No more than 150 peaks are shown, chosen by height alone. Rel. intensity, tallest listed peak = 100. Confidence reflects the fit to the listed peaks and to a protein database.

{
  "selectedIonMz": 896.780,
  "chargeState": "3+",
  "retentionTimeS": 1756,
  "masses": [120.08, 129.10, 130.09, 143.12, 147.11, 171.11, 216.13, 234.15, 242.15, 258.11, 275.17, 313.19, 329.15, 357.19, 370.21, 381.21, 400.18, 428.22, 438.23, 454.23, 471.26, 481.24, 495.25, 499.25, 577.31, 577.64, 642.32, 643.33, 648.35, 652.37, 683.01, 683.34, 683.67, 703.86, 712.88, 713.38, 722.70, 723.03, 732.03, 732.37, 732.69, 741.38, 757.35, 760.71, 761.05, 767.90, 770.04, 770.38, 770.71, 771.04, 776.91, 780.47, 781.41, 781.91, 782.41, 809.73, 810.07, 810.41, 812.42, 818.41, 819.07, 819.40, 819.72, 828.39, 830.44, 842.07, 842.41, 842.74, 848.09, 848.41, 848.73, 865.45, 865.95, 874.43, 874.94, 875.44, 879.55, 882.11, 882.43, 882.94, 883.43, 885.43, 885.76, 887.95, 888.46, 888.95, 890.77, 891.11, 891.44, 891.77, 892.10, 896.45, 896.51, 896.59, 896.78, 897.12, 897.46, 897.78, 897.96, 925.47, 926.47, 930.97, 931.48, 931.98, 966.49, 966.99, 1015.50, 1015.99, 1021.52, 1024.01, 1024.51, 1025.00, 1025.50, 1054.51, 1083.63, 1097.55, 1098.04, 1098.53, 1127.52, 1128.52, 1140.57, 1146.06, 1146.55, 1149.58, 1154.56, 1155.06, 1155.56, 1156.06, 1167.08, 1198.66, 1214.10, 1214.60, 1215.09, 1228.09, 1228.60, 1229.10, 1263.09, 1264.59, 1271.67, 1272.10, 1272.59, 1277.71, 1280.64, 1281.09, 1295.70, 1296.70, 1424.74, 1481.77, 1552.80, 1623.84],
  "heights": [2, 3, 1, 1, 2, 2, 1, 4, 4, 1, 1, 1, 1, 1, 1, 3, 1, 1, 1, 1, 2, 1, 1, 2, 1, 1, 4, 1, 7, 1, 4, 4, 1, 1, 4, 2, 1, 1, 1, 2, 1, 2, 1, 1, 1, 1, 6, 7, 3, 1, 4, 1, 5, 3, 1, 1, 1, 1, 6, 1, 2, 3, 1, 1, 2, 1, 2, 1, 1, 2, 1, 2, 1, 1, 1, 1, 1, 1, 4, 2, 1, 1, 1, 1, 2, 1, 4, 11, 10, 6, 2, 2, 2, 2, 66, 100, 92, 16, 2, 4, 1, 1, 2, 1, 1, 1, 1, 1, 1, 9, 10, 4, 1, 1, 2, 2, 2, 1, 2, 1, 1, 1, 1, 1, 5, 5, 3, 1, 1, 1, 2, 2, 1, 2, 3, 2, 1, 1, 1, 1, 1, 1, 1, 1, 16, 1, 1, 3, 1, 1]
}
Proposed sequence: RAEAPATLDETLRHPAMADFNFSK 99%
Theoretical neutral mass: 2687.3126 Da
Protein: Peptidase M16 domain protein (Amuc_0576, B2UPD6)
Residues: 706-729
Measured neutral mass: 2687.318 Da
Peak labels: 897.12 -> prec+++ 13C, 896.78 -> prec+++, 891.11 -> prec-NH3+++, 891.44 -> prec-NH3+++ 13C, 1024.51 -> b19++ 13C, 1024.01 -> b19++, 891.77 -> prec-NH3+++ 13C2, 781.41 -> b14++, 1155.06 -> b21++ 13C, 1154.56 -> b21++, 642.32 -> y5, 712.88 -> b13++, 234.15 -> y2, 882.43 -> y15++, 925.47 -> b9, 1025.00 -> b19++ 13C2, 890.77 -> prec-H2O+++, 781.91 -> b14++ 13C, 1228.60 -> b22++ 13C, 1155.56 -> b21++ 13C2, 129.10 -> y1-H2O, 381.21 -> y3, 120.08 -> imm. F, 147.11 -> y1, 1127.52 -> y10, 1097.55 -> b20++, 713.38 -> b13++ 13C, 1228.09 -> b22++, 865.45 -> b16++, 931.48 -> b17++ 13C, 1229.10 -> b22++ 13C2, 926.47 -> b9 13C, 930.97 -> b17++, 495.25 -> y4, 966.99 -> b18++ 13C, 966.49 -> b18++, 428.22 -> b4, 865.95 -> b16++ 13C, 643.33 -> y5 13C, 703.86 -> b13-H2O++, 1424.74 -> b13, 1263.09 -> b23-NH3++, 1128.52 -> y10 13C, 782.41 -> b14++ 13C2, 454.23 -> b9-H2O++, 357.19 -> b3, 1025.50 -> b19++ 13C3, 130.09 -> y1-NH3, 757.35 -> y6, 1015.99 -> b19-NH3++ 13C, 1054.51 -> b10, 931.98 -> b17++ 13C2, 1015.50 -> b19-NH3++, 1156.06 -> b21++ 13C3, 216.13 -> y2-H2O, 828.39 -> y7, 1146.06 -> b21-NH3++, 1264.59 -> y11
Another precursor seems to contribute: AVAAGEPDGFVKTLYGAK (2+, m/z 897.48): 171.11 -> b2, 242.15 -> b3, 275.17 -> y3, 313.19 -> b4, 370.21 -> b5, 438.23 -> y4, 499.25 -> b6, 652.37 -> y6, 1295.70 -> y12, 1481.77 -> y14, 1552.80 -> y15, 1623.84 -> y16

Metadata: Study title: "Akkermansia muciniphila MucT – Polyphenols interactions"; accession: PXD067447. The sample under study is from Akkermansia muciniphila ATCC BAA-835. Protease: trypsin. Mass spectrometer Orbitrap Exploris 480, fragmentation HCD.